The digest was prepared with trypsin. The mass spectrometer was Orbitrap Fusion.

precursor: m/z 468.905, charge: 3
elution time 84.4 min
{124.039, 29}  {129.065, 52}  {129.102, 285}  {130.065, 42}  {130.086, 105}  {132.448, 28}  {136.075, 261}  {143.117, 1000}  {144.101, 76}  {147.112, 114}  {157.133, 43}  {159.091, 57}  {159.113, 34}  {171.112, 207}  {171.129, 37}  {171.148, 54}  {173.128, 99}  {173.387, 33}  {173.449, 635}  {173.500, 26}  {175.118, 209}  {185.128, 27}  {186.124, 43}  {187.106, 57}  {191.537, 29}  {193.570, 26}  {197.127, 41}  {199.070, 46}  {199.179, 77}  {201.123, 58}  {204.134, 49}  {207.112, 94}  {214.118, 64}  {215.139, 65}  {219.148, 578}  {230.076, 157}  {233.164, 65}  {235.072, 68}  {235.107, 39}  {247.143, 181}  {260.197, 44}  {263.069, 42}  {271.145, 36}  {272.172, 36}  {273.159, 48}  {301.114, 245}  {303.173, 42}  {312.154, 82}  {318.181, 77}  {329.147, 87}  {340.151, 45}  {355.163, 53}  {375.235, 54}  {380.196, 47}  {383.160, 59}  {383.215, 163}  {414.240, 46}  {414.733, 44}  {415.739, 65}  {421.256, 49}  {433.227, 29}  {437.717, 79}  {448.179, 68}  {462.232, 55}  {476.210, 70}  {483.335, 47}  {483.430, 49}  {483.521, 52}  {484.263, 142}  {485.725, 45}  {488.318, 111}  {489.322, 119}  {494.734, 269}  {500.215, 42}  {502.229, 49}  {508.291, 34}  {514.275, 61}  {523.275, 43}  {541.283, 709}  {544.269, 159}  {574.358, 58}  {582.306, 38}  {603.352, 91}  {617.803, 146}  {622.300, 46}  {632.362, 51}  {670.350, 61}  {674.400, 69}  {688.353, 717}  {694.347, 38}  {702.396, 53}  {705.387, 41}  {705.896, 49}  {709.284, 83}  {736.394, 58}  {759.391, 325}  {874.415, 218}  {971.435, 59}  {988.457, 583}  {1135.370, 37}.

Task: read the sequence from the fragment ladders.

The neutral mass calculated from the precursor m/z 468.905 and charge 3+ is 1403.693 Da.

y-ion series, C-terminus onward, starting at 19.018 (water plus a proton):
y1 175.118: +156.100 = R
y3 383.215: +208.097 = a mass that would fit A + H
y4 484.263: +101.048 = T
y5 541.283: +57.020 = G
y6 688.353: +147.070 = F
y7 759.391: +71.038 = A
y8 874.415: +115.024 = D
y9 988.457: +114.042 = N
MH+ exceeds the last y ion by 416.24, corresponding to an unassigned stretch

With a proton (1.007) as the starting point, the b ladder from the N-terminus reads:
b2 171.112: +170.105 = a mass that would fit A + V, or G + L/I
b3 318.181: +147.069 = F

b 318.181 plus y 988.457 differs from the neutral mass plus two protons by 99.07 = V

That gives (170.105 Da)FVNDAFGT(208.097 Da)R; these steps do not settle the rest.

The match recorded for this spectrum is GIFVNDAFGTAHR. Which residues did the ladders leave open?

GI accounts for the 170.105 gap (calc. 170.106).
AH accounts for the 208.097 gap (calc. 208.096).
Whole peptide: calculated 1403.695 Da, measured 1403.693.

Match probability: 0.99
Explained peaks: 175.118 (y1) | 383.215 (y3) | 484.263 (y4) | 541.283 (y5) | 271.145 (y5++) | 688.353 (y6) | 759.391 (y7) | 380.196 (y7++) | 874.415 (y8) | 437.717 (y8++) | 988.457 (y9) | 494.734 (y9++) | 544.269 (y10++) | 617.803 (y11++) | 171.112 (b2) | 318.181 (b3) | 523.275 (y5-H2O) | 670.350 (y6-H2O) | 971.435 (y9-NH3) | 485.725 (y9-H2O++) | 143.117 (a2) | 186.124 (int. VN-CO) | 214.118 (int. VN) | 219.148 (int. FV-CO) | 230.076 (int. ND) | 247.143 (int. FV) | 301.114 (int. NDA) | 329.147 (int. VND) | 448.179 (int. NDAF) | 476.210 (int. FVND)